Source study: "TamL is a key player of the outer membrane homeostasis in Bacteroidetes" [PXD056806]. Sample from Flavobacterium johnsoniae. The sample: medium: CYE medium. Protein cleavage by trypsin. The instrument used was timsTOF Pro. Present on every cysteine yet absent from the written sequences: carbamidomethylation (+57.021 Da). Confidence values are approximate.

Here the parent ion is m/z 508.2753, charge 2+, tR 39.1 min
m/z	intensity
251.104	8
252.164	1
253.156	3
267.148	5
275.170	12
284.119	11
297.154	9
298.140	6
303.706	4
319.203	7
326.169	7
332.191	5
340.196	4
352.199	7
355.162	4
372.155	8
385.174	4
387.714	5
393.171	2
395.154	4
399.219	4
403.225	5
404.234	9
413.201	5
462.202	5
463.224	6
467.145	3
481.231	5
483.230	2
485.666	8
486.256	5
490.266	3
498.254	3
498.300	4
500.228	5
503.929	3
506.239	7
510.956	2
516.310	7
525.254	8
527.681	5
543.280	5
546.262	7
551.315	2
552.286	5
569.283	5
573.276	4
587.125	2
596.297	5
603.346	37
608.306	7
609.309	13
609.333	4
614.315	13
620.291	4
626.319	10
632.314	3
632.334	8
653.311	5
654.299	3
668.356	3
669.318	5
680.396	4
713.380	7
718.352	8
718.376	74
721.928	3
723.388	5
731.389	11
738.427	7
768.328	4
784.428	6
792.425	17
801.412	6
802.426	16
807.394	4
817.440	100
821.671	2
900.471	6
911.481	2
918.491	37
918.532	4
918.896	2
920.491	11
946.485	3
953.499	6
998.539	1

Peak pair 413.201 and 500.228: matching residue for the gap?
Between the peaks lies a gap of 87.027, matching serine (S), for which the residue mass is 87.032.

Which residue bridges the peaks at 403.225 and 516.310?
A gap of 113.085 fits leucine or isoleucine (L/I), residue mass 113.084.

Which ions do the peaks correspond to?
275.17 = y_2+ | 332.19 = y_3+ | 403.23 = y_4+ | 413.20 = b_4+ | 500.23 = b_5+ | 516.31 = y_5+ | 603.35 = y_6+ | 718.38 = y_7+ | 817.44 = y_8+ | 900.47 = y_9-H2O+ | 918.49 = y_9+

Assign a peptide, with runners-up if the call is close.
PTVDSIAGQK
Est. probability: 0.99